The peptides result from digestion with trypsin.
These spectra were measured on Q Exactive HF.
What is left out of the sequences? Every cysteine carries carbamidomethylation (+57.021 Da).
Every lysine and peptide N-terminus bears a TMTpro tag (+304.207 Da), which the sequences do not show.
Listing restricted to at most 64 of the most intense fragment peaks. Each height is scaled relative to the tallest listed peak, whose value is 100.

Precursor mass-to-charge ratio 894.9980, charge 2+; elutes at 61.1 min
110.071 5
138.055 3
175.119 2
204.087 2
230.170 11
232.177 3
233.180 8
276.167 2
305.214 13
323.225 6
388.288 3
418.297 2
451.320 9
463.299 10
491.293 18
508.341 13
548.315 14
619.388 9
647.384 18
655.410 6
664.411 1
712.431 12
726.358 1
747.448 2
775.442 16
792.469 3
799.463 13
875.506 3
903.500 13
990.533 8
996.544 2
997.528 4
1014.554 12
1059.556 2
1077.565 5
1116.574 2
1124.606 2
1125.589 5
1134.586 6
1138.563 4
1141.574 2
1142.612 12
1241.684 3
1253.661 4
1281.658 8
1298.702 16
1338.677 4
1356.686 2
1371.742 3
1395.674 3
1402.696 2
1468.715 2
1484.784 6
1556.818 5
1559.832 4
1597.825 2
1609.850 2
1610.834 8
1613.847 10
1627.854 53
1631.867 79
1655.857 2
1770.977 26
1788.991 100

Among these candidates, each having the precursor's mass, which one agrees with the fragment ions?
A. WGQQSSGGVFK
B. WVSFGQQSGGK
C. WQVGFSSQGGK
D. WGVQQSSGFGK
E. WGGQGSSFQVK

Candidate D, WGVQQSSGFGK.

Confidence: 99%
Peak annotations:
305.214 intact tag
451.320 y1
463.299 a1
491.293 b1
508.341 y2
548.315 b2
619.388 a3
647.384 b3
655.410 y3
712.431 y4
747.448 a4
775.442 b4
799.463 y5
875.506 a5
903.500 b5
990.533 b6
996.544 y7-H2O
997.528 y7-NH3
1014.554 y7
1059.556 b7-H2O
1077.565 b7
1116.574 b8-H2O
1124.606 y8-H2O
1125.589 y8-NH3
1134.586 b8
1142.612 y8
1241.684 y9
1253.661 a9
1281.658 b9
1298.702 y10
1338.677 b10
1788.991 p